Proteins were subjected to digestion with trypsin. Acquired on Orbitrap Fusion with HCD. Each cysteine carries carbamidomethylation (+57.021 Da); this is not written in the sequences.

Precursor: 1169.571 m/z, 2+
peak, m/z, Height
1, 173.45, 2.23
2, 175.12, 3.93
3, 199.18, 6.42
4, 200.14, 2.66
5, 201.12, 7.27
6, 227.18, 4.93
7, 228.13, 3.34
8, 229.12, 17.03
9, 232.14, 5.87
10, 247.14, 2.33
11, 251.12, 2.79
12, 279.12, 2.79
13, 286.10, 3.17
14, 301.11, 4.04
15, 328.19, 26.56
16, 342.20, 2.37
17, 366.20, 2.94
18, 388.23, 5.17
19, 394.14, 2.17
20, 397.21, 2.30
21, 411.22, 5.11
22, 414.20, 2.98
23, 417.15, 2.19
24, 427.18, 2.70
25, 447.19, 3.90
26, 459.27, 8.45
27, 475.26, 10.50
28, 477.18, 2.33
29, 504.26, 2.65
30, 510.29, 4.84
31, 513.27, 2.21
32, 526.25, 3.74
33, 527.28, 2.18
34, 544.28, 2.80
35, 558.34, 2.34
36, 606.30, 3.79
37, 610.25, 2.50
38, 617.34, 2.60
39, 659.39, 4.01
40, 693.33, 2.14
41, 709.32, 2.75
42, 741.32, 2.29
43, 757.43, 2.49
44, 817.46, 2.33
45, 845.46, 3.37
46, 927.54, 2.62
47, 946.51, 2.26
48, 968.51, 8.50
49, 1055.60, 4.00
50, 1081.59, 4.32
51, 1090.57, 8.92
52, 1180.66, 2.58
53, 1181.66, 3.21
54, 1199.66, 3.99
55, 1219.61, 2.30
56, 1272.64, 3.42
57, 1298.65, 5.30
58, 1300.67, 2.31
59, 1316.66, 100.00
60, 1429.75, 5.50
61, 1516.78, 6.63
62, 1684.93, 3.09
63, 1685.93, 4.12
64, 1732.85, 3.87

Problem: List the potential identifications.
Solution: DLVFMSESIPEGSTWTVAGVGR (almost certain)

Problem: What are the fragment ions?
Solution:
1316.66 y13
328.19 b3
229.12 b2
475.26 b4
1090.57 y11
459.27 y5
201.12 a2
1516.78 y15
232.14 y2
1429.75 y14
1298.65 y13-H2O
388.23 y4
659.39 y7
175.12 y1
1732.85 y17
606.30 b5
845.46 y8
228.13 int(VAG)
251.12 int(FM-CO)
279.12 int(FM)
558.34 y6
247.14 int(VF)
397.21 int(IPEG)
1219.61 y12
946.51 y9
693.33 b6